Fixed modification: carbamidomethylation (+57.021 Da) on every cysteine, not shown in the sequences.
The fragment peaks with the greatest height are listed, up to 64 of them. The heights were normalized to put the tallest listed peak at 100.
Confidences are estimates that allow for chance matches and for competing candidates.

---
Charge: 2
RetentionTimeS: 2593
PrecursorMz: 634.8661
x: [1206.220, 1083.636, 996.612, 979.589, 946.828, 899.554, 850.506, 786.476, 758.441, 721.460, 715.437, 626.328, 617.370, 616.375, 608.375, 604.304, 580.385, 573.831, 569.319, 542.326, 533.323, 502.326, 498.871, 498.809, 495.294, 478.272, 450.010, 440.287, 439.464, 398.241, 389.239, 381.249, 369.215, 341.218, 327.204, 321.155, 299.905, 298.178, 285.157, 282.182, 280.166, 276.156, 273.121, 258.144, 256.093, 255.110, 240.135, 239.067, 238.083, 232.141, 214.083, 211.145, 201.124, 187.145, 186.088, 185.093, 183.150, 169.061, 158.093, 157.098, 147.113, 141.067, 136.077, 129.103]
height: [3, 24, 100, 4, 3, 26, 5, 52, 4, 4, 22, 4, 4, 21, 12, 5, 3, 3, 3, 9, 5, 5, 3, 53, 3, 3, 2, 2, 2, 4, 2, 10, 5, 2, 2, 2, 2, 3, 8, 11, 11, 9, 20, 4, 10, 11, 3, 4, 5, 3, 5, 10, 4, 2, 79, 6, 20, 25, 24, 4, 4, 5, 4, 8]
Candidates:
* NASPLAVNLLEK (0.99)
Modified residues: none | Error: +3.2 ppm | Share of listed intensity explained: 88% | From protein: Mitogen-activated protein kinase 12 (MAPK12, P53778) | Taxon: Homo sapiens
Marked peaks:
- 129.103: y1-H2O
- 147.113: y1
- 157.098: internal-SP-CO
- 158.093: a2
- 169.061: b2-NH3
- 183.150: internal-PL-CO
- 185.093: internal-SP
- 186.088: b2
- 211.145: internal-PL
- 255.110: b3-H2O
- 256.093: b3-NH3
- 258.144: y2-H2O
- 273.121: b3
- 276.156: y2
- 280.166: internal-SPL-H2O
- 282.182: internal-PLA
- 285.157: internal-AVN
- 298.178: internal-SPL
- 327.204: internal-VNL
- 341.218: internal-NLL
- 369.215: internal-ASPL
- 381.249: internal-PLAV
- 389.239: y3
- 398.241: internal-LAVN
- 440.287: internal-VNLL
- 495.294: internal-PLAVN
- 498.809: y9++
- 502.326: y4
- 533.323: y10-H2O++
- 542.326: y10++
- 608.375: internal-PLAVNL
- 616.375: y5
- 715.437: y6
- 786.476: y7
- 899.554: y8
- 979.589: y9-NH3
- 996.612: y9
- 1083.636: y10

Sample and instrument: The sample under study is from Homo sapiens. Method used for fragmentation: HCD.